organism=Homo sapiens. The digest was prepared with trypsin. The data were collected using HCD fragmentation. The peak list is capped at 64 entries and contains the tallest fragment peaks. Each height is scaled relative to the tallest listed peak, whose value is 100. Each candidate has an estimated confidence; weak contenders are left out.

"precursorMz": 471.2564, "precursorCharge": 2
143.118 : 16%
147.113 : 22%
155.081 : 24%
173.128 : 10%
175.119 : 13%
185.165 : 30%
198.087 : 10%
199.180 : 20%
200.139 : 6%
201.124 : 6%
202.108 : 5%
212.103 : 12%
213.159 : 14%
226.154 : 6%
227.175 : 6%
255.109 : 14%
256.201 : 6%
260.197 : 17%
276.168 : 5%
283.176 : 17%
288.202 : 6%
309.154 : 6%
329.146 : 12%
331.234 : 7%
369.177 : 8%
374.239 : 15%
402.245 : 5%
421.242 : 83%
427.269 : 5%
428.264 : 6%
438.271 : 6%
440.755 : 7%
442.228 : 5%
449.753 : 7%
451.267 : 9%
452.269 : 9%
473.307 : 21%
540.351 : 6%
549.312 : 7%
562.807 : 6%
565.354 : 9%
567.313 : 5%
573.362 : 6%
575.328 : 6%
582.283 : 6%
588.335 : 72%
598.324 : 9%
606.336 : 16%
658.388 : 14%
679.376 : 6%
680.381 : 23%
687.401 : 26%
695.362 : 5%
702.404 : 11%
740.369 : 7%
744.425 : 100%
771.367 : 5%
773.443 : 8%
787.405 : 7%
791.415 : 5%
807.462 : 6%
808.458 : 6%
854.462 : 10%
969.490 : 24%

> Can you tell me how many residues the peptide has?
Number of residues: 9.

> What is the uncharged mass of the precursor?
It comes to 940.498 Da, via (m/z − 1.00728) × 2.

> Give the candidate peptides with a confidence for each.
  [Carbamyl]-GPGVDVNLK (0.99)

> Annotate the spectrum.
147.11 (y1), 155.08 (internal PG), 198.09 (b2), 255.11 (b3), 260.20 (y2), 329.15 (internal DVN), 369.18 (internal PGVD), 374.24 (y3), 421.24 (y8^2+), 442.23 (internal DVNL), 473.31 (y4), 588.34 (y5), 687.40 (y6), 744.43 (y7)

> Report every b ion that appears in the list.
b2 and b3.